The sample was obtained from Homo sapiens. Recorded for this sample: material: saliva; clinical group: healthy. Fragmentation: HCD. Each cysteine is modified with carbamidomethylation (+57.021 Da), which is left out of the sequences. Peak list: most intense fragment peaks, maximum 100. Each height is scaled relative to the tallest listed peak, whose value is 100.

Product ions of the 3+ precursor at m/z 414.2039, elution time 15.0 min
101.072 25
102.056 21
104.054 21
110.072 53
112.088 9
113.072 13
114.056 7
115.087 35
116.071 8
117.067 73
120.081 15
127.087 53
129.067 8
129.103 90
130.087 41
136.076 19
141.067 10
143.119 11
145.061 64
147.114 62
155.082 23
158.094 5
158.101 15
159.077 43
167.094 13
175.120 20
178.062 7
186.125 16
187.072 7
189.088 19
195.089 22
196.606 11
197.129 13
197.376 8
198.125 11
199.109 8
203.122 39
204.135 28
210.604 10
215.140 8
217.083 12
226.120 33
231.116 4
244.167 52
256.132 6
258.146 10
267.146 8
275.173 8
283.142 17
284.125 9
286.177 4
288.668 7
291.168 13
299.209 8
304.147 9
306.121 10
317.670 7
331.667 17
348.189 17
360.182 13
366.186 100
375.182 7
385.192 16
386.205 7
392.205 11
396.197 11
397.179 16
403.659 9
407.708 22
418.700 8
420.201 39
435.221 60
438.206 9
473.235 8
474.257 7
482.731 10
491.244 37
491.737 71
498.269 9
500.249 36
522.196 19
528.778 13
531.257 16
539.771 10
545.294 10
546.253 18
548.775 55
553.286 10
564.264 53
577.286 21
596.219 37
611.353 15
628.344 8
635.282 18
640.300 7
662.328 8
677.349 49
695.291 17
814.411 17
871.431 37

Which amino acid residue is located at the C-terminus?
It is lysine (K).

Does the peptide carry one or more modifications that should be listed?
No, nothing to report.

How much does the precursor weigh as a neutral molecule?
It comes to 1239.590 Da, via (m/z − 1.00728) × 3.

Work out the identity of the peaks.
101.072	Imm-Q
102.056	Imm-E
110.072	Imm-H
117.067	a2
129.103	y1-H2O
130.087	y1-NH3
145.061	b2
147.114	y1
186.125	y2-H2O
204.135	y2
283.142	internal GPQ
291.168	y3
348.189	y4
366.186	y11^3
385.192	y12^3
407.708	y8^2
420.201	internal PQGH
435.221	y5
438.206	b9-H2O^2
491.244	y10-H2O^2
491.737	y10-NH3^2
500.249	y10^2
539.771	y11-H2O^2
546.253	y6-H2O
548.775	y11^2
577.286	y12^2
662.328	internal PQGHLE
814.411	y8
871.431	y9

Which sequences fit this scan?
{"SGPQGHLESGSGK": "almost certain, 99%"}